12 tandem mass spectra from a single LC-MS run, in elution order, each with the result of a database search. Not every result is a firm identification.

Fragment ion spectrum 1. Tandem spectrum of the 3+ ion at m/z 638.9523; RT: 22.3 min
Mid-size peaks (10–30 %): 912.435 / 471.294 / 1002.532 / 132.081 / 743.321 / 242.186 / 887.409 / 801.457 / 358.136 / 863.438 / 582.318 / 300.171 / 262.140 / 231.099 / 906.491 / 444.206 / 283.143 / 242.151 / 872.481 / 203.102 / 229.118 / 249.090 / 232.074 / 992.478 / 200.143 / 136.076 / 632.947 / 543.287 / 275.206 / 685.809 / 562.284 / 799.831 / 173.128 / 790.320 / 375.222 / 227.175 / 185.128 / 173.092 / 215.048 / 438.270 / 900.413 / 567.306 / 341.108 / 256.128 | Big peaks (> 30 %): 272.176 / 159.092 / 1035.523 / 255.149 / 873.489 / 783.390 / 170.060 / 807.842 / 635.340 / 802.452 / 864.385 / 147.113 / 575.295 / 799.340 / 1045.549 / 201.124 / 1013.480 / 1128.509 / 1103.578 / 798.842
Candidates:
* WLEDNQDTESEEYKK at M+1 [99%]
Molecular formula: C82H120N20O33
Peak assignments: 136.076 Y immonium | 147.113 y1 | 159.092 W immonium | 272.176 a2 | 275.206 y2 | 300.171 b2 | 358.136 DNQ internal | 438.270 y3 | 632.947 prec-17^3 | 685.809 y11^2 | 743.321 y12^2 | 783.390 y6 | 798.842 y13-18^2 | 799.340 y13-18^2 13C | 807.842 y13^2 | 864.385 y14^2 | 912.435 y7 | 1013.480 y8 | 1128.509 y9

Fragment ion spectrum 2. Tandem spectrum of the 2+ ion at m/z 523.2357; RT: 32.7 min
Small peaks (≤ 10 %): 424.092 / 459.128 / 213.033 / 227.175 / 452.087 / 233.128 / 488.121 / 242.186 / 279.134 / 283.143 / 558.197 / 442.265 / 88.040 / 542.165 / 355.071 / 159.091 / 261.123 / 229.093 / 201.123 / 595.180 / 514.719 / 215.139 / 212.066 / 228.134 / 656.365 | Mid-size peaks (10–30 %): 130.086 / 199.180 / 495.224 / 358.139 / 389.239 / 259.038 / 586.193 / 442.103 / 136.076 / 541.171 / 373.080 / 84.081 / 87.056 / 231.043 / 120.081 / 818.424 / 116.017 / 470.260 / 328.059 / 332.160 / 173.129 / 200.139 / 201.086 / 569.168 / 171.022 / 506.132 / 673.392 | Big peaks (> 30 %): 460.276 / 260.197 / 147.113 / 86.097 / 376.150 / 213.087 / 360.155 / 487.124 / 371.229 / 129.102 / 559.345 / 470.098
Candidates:
* C[Carbamidomethyl]DN[Ammonia-loss]NVAELK [60%]
* another sequence or form [40%]
Peak assignments: 84.081 K-17 immonium | 86.097 L/I immonium | 87.056 N immonium | 88.040 D immonium | 129.102 y1-18 | 130.086 y1-17 | 147.113 y1 | 201.086 AE internal | 212.066 N[Ammonia-loss]N internal | 242.186 y2-18 | 260.197 y2 | 355.071 b3-18 | 371.229 y3-18 | 373.080 b3 | 389.239 y3 | 442.265 y4-18 | 459.128 a4 | 460.276 y4 | 470.098 b4-17 | 487.124 b4 | 514.719 prec-17^2 | 558.197 a5 | 559.345 y5 | 569.168 b5-17 | 586.193 b5 | 656.365 y6-17 | 673.392 y6

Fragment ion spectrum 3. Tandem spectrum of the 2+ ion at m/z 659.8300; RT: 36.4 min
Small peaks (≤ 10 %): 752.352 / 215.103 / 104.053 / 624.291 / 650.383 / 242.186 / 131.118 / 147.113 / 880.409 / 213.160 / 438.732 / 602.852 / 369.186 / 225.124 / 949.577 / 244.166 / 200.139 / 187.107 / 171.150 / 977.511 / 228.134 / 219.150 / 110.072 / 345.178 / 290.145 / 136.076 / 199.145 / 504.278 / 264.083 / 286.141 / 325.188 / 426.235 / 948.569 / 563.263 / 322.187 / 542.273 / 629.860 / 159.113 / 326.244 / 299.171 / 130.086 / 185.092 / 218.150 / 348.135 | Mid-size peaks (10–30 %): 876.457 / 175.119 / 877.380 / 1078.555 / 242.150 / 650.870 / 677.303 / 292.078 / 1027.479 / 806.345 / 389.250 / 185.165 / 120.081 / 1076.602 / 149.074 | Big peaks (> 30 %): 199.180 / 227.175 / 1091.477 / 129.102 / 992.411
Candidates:
* LIVDAENC[Carbamidomethyl]LDR at M+1 [99%]
Molecular formula: C54H92N16O20S
Peak assignments: 175.119 y1 | 185.165 IV-28 internal | 187.107 VD-28 internal | 199.180 a2 | 213.160 IV internal | 215.103 VD internal | 227.175 b2 | 286.141 VDA internal | 290.145 y2 | 326.244 b3 | 563.263 y4 | 677.303 y5 | 806.345 y6 | 877.380 y7 | 992.411 y8 | 1091.477 y9

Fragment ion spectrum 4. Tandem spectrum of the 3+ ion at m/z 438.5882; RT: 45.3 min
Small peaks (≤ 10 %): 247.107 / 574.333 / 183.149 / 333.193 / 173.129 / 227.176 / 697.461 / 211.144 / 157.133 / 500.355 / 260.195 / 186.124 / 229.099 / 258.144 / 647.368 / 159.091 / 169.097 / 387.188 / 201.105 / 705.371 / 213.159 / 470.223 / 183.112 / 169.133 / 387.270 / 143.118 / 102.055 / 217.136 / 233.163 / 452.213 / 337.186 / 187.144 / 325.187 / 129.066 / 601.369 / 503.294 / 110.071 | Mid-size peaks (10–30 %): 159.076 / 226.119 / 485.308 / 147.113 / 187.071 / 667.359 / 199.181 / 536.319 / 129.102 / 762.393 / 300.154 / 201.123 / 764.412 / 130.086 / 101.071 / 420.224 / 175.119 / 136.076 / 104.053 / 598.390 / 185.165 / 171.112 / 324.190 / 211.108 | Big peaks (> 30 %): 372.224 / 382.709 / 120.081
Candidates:
* DALSTQVIIPQK at M+1 [99%]
Molecular formula: C58H101N15O19
Peak assignments: 101.071 Q immonium | 129.102 y1-18 | 130.086 y1-17 | 147.113 y1 | 159.076 a2 | 187.071 b2 | 258.144 y2-17 | 300.154 b3 | 372.224 y3 | 387.188 b4 | 470.223 b5-18 | 485.308 y4 | 598.390 y5 | 697.461 y6

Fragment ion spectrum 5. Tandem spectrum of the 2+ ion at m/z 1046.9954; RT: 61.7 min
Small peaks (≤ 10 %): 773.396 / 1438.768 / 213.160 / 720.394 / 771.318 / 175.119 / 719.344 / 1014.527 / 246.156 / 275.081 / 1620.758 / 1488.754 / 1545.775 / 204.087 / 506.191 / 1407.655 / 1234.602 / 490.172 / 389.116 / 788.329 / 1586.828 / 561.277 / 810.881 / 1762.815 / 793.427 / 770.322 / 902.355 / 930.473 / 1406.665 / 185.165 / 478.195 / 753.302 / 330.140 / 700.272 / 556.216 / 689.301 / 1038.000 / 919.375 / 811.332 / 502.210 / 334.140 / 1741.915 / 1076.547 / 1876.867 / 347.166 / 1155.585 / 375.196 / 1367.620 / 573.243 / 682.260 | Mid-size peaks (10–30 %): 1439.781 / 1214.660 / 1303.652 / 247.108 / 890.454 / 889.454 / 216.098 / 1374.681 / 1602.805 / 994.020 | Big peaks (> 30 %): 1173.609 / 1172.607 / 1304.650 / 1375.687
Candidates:
* SQNC[Carbamidomethyl]GGLAMPSVGLGTWEAR at M+2 [99%]
Molecular formula: C87H139N27O29S2
Peak assignments: 175.119 y1 | 216.098 b2 | 246.156 y2 | 275.081 C[Carbamidomethyl]GG internal | 330.140 b3 | 375.196 y3 | 490.172 b4 | 561.277 y4 | 700.272 b7-17 | 719.344 y6 | 770.322 b8-18 | 771.318 b8-17 | 788.329 b8 | 889.454 y8 | 890.454 y8 13C | 902.355 b9-17 | 919.375 b9 | 1155.585 y11-17 | 1172.607 y11 | 1173.609 y11 13C | 1303.652 y12 | 1304.650 y12 13C | 1374.681 y13 | 1375.687 y13 13C

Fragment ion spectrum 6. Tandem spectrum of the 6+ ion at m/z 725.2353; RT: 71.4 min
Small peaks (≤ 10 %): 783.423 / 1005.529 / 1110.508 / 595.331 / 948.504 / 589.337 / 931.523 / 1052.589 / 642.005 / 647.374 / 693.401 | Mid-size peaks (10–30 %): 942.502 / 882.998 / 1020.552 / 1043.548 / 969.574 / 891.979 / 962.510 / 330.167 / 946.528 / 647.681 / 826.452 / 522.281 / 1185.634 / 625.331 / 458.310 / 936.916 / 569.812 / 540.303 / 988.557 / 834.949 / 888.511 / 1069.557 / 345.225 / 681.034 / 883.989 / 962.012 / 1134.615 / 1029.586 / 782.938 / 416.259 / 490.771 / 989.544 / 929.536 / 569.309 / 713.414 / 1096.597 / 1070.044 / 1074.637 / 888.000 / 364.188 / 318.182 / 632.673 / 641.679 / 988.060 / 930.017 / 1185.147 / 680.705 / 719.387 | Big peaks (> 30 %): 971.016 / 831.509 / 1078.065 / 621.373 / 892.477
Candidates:
* LSLYVALAGIKPHQC[Carbamidomethyl]LPITIDVGTNNETHLKDPLYIGLR at M+3 [99%]
Molecular formula: C197H320N52O56S
Peak assignments: 330.167 TID internal | 345.225 y3 | 364.188 SLY internal | 416.259 y7^2 | 458.310 y4 | 540.303 PITID internal | 621.373 y5 | 647.374 b6 | 647.681 y17^3 | 680.705 y18^3 | 681.034 y18^3 13C | 713.414 y12^2 | 826.452 b15^2 | 831.509 b8 | 834.949 y14^2 | 882.998 b16^2 | 888.511 b9 | 891.979 y15^2 | 892.477 b25^3 | 931.523 b17^2 | 942.502 y16^2 | 946.528 y8 | 962.012 y17-18^2 | 962.510 y17-17^2 | 971.016 y17^2 | 988.060 b18^2 | 988.557 b18^2 13C | 1020.552 y18^2 | 1029.586 b19-18^2 | 1069.557 y19-17^2 | 1074.637 y9 | 1078.065 y19^2 | 1134.615 y20^2 | 1185.147 y21^2

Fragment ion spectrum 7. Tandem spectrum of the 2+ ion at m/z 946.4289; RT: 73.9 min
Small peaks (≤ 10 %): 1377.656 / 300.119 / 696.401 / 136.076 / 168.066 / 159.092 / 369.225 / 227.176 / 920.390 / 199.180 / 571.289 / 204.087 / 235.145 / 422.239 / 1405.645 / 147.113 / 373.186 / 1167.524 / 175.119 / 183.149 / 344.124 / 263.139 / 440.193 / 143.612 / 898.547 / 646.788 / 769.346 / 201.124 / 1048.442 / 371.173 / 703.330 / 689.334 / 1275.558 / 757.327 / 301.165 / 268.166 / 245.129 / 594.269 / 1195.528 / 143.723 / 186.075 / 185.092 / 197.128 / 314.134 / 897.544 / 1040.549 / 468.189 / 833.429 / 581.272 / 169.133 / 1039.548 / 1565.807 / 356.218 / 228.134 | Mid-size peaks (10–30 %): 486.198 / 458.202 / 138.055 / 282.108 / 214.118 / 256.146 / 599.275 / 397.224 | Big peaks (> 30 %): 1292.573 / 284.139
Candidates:
* DSPWIPFQYYSATC[Carbamidomethyl]R at M+1 [99%]
Molecular formula: C87H119N21O25S
Peak assignments: 136.076 Y immonium | 159.092 W immonium | 175.119 y1 | 185.092 SP internal | 245.129 PF internal | 256.146 PW-28 internal | 282.108 b3-18 | 284.139 PW internal | 300.119 b3 | 371.173 SPW internal | 373.186 PFQ internal | 397.224 PWI internal | 458.202 a4 | 468.189 b4-18 | 486.198 b4 | 571.289 a5 | 581.272 b5-18 | 594.269 y5 | 599.275 b5 | 646.788 y10^2 | 703.330 y11^2 | 757.327 y6 | 920.390 y7 | 1048.442 y8 | 1195.528 y9 | 1275.558 y10-17 | 1292.573 y10 | 1405.645 y11

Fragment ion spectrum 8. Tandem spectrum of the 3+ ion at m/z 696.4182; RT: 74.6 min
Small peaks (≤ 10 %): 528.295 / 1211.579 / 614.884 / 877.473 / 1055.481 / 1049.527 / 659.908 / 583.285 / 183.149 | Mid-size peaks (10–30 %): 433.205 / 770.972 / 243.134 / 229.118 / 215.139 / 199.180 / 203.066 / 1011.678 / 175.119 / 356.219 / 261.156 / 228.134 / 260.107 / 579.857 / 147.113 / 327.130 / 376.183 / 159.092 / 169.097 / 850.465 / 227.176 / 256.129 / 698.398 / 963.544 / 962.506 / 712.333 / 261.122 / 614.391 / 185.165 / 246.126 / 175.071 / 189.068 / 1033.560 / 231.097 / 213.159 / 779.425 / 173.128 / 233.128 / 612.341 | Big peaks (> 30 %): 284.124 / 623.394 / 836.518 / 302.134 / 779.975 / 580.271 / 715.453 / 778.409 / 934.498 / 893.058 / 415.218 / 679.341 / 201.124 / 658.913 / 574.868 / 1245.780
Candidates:
* DSVLIEIAPHGLLQAILKR at M+1 [99%]
Molecular formula: C95H164N26O26
Peak assignments: 169.097 AP internal | 175.071 a2 | 175.119 y1 | 185.165 VL-28 internal | 199.180 LI-28 internal | 203.066 b2 | 213.159 VL internal | 215.139 IE-28 internal | 227.176 LI internal | 243.134 IE internal | 284.124 b3-18 | 302.134 b3 | 356.219 LIE internal | 415.218 b4 | 574.868 y10^2 | 614.884 y11-17^2 | 623.394 y11^2 | 658.913 y12^2 | 715.453 y13^2 | 770.972 y14-18^2 | 779.975 y14^2 | 836.518 y15^2 | 893.058 y16^2 | 1245.780 y11

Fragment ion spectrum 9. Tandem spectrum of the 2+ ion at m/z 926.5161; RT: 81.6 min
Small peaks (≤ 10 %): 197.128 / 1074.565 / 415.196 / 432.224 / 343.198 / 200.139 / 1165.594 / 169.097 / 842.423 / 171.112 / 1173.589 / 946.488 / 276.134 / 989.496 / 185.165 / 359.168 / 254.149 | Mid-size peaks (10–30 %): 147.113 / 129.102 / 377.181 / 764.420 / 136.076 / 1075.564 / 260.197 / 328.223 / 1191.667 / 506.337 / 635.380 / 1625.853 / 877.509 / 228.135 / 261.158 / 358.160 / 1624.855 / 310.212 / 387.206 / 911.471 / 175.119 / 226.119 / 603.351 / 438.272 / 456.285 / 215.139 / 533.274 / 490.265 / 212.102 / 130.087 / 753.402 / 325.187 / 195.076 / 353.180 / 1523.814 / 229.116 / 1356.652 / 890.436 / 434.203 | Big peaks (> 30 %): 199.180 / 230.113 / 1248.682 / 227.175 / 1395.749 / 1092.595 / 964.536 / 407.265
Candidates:
* LITQFGVQSLEEVFLK at M+1 [99%]
Molecular formula: C87H139N19O25
Peak assignments: 129.102 y1-18 | 130.087 y1-17 | 147.113 y1 | 197.128 IT-18 internal | 199.180 a2 | 200.139 VQ-28 internal | 212.102 TQ-18 internal | 215.139 IT internal | 227.175 b2 | 228.135 VQ internal | 229.116 EV internal | 230.113 TQ internal | 260.197 y2 | 261.158 FL internal | 276.134 QF internal | 310.212 b3-18 | 325.187 ITQ-18 internal | 328.223 b3 | 343.198 ITQ internal | 358.160 EEV internal | 377.181 TQF internal | 407.265 y3 | 432.224 QFGV internal | 434.203 TQFG internal | 438.272 b4-18 | 456.285 b4 | 490.265 ITQF internal | 506.337 y4 | 603.351 b5 | 635.380 y5 | 753.402 y13-18^2 | 764.420 y6 | 877.509 y7 | 964.536 y8 | 1075.564 y9-17 | 1092.595 y9 | 1191.667 y10 | 1248.682 y11 | 1395.749 y12 | 1523.814 y13 | 1624.855 y14 | 1625.853 y14 13C

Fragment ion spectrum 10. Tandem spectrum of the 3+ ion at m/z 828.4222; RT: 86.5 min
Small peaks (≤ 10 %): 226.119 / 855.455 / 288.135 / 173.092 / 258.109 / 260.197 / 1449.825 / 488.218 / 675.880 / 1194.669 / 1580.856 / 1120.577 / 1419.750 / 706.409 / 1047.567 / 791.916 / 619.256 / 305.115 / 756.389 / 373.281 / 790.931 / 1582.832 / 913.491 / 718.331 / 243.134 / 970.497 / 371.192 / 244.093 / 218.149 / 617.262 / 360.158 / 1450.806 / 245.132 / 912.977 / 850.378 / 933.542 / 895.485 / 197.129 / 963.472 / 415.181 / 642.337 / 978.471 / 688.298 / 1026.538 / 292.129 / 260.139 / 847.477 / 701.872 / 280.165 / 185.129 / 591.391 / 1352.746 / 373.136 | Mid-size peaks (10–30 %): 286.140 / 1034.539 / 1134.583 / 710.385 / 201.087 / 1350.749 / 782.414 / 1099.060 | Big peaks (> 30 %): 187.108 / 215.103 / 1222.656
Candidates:
* DVAEGADMLMVKPVMIYMDILK at M+1 [99%]
Molecular formula: C110H184N24O32S4
Peak assignments: 173.092 AE-28 internal | 187.108 a2 | 197.129 PV internal | 201.087 AE internal | 215.103 b2 | 244.093 GAD internal | 245.132 ML internal | 258.109 AEG internal | 260.197 y2 | 286.140 b3 | 360.158 DML internal | 373.136 EGAD internal | 373.281 y3 | 415.181 b4 | 675.880 y11^2 | 782.414 y6 | 790.931 y13^2 | 847.477 y14^2 | 895.485 y7 | 970.497 y16^2 | 1026.538 y8 | 1034.539 y18^2 | 1099.060 y19^2 | 1134.583 y20^2 | 1222.656 y10 | 1350.749 y11 | 1449.825 y12 | 1580.856 y13

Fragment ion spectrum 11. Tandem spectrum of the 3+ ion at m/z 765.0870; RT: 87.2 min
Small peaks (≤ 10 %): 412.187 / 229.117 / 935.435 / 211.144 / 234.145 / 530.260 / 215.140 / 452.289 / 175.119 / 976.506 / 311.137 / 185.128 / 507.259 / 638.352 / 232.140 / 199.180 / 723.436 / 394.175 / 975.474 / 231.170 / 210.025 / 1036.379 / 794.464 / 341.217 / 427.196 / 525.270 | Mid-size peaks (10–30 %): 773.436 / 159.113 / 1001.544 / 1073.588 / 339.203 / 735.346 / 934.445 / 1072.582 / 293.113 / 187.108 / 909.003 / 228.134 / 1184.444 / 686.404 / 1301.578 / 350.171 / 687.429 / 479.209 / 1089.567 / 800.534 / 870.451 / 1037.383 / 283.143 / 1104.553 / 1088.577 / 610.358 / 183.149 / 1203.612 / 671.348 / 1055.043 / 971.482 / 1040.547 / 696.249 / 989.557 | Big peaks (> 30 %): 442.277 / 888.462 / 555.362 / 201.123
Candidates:
* FYTLIPAGILVGIGAAPM[Oxidation]WASK at M+1 [90%]
Molecular formula: C110H170N24O27S
Peak assignments: 234.145 y2 | 283.143 a2 | 311.137 b2 | 394.175 b3-18 | 412.187 b3 | 507.259 b4-18 | 525.270 b4 | 610.358 a5 | 638.352 b5 | 671.348 y6-64 | 735.346 y6 | 870.451 y9-64 | 934.445 y9 | 1040.547 y11-64 | 1104.553 y11 | 1203.612 y12

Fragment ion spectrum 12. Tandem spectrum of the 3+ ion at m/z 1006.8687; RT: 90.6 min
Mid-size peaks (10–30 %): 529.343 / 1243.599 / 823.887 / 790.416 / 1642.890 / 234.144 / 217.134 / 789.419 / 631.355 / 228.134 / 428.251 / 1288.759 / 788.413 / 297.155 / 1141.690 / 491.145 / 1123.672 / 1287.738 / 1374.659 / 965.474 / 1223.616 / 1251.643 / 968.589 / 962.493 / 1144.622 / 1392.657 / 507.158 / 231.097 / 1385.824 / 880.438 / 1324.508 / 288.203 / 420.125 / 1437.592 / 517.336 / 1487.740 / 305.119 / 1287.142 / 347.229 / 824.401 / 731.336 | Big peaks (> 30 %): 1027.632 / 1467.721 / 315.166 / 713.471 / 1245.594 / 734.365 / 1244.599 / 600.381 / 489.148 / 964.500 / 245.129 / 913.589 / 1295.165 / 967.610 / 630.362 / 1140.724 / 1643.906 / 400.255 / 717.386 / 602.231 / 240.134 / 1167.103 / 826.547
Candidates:
* LSNISGLTSEEKDPEEFLNSLLAQILR at M+2 [90%]
Molecular formula: C132H218N34O46
Peak assignments: 288.203 y2 | 297.155 b3-18 | 315.166 b3 | 400.255 a4 | 428.251 b4 | 529.343 y4 | 600.381 y5 | 713.471 y6 | 826.547 y7 | 913.589 y8 | 1027.632 y9 | 1123.672 y10-17 | 1140.724 y10 | 1251.643 y22^2 | 1295.165 y23^2 | 1374.659 b13 | 1642.890 y14 | 1643.906 y14 13C

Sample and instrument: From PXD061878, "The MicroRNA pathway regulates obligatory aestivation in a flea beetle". The sample analysed here came from Psylliodes chrysocephalus. The study asks whether the microRNA pathway regulates obligatory summer dormancy (aestivation) in the cabbage stem flea beetle. Female adults fed dsRNA against Dicer-1 and Drosha, or control dsRNA against GFP, were sampled before aestivation (5 days) and during aestivation (15 days), with controls also at 30 days. Whole-body proteomes were compared by label-free quantification. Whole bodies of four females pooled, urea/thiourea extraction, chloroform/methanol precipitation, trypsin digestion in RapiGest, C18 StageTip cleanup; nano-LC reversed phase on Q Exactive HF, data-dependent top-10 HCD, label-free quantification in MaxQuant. Conditions of this sample: material: whole body, adult females (pool of 4). Protein digestion was performed with trypsin. Fragmentation = HCD.